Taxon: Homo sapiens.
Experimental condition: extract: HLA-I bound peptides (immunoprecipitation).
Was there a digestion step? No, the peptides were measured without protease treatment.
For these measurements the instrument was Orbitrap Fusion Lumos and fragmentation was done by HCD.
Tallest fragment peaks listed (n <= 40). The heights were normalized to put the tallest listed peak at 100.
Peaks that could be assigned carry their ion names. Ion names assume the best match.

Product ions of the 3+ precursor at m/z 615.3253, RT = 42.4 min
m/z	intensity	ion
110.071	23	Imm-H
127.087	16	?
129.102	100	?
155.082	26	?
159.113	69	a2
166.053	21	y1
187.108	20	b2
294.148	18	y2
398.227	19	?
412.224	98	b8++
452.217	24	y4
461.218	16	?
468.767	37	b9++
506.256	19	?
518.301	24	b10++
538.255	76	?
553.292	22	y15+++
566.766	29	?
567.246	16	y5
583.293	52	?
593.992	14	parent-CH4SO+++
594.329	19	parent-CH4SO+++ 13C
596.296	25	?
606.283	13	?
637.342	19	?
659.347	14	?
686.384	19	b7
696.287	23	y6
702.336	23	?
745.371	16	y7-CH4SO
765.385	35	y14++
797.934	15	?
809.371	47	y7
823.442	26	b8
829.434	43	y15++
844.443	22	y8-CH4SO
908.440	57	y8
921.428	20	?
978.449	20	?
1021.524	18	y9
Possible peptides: {"SVKAQTAHIVLEDGTKM[+15.9949]": 0.99}
Modifications: oxidation on M17
Theoretical neutral mass: 1842.9509 Da
Intensity explained: 59%
Backbone bonds with an ion: 11 of 16
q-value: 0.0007
Order taken from the database: S1-V2, A4-A7, G14-T15